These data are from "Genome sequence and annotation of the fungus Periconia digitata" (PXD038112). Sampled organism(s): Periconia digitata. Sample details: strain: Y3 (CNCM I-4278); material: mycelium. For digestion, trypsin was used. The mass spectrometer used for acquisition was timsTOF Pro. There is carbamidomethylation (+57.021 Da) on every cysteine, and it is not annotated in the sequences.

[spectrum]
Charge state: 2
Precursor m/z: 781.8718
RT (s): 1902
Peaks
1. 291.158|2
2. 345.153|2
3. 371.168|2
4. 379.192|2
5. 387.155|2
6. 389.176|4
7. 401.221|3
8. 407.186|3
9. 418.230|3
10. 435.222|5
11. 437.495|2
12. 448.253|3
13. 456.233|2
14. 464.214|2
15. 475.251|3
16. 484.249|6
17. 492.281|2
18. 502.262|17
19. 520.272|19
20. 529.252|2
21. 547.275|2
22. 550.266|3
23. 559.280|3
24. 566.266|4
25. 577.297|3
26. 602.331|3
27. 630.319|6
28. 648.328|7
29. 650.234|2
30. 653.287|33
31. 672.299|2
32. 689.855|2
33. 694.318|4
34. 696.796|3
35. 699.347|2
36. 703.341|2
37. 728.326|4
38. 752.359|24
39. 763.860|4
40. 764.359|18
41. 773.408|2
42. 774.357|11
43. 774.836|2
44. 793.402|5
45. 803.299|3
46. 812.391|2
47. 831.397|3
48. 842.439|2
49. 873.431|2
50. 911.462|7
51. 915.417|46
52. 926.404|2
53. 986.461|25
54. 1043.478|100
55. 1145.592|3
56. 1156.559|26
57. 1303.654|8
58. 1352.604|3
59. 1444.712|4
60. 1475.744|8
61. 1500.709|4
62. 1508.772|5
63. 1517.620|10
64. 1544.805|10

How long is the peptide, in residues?
16 residues.

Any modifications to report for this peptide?
No, none to report.

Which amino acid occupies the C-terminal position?
It is lysine (K).

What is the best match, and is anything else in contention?
GTTFLGAYVSMSGGSK (confident, 99%)

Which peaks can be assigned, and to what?
435.222: y5, 566.266: y6, 653.287: y7, 752.359: y8, 915.417: y9, 986.461: y10, 1043.478: y11, 1156.559: y12, 1303.654: y13, 407.186: b4, 520.272: b5, 577.297: b6, 648.328: b7, 694.318: y14-NH3++, 389.176: b4-H2O, 502.262: b5-H2O, 559.280: b6-H2O, 630.319: b7-H2O, 793.402: b8-H2O, 492.281: a5

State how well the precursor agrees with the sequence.
The calculated m/z is 781.8796, so the error is -10.0 ppm.